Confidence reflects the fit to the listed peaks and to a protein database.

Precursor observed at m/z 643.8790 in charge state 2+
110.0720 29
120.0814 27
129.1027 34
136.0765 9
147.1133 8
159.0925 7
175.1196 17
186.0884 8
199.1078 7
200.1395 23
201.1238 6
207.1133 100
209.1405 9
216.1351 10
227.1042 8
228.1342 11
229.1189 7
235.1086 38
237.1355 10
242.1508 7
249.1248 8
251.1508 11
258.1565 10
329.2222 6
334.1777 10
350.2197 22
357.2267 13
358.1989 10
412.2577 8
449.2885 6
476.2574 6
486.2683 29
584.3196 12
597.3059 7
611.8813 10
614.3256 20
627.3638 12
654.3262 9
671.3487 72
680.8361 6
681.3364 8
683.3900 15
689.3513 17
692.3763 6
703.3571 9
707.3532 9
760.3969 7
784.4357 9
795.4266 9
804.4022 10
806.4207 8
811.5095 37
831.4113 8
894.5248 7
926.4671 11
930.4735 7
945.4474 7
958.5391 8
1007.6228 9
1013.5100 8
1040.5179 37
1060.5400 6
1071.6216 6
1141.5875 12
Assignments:
y7 811.5095
y1 175.1196
b2 216.1351
precursor-CH4SO²⁺ 611.8813
y9-CH4SO 1007.6228
y8 958.5391
b4-CH4SO 412.2577
b2-NH3 199.1078
b4 476.2574
b3 329.2222
y9 1071.6216
Matches:
1. SKLM(ox)PILEAIR | very likely, 90%
Modifications: oxidation on M4; Formula: C57H103N15O16S; Calculated monoisotopic mass: 1285.7428 Da; Precursor mass error: +0.5 ppm; Explained intensity: 13%; Bonds covered: 4 of 10; Source protein: Apolipoprotein A-Ib (apoa1b, A0A0R4IKF0); Taxon: Danio rerio; Neutral mass: 1285.743 Da

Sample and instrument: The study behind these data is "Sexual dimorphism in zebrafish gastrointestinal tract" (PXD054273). Biological source: Danio rerio. The sample: material: gastrointestinal tract. Proteolysis: trypsin. Tandem mass spectra were obtained on Q Exactive HF by means of HCD fragmentation.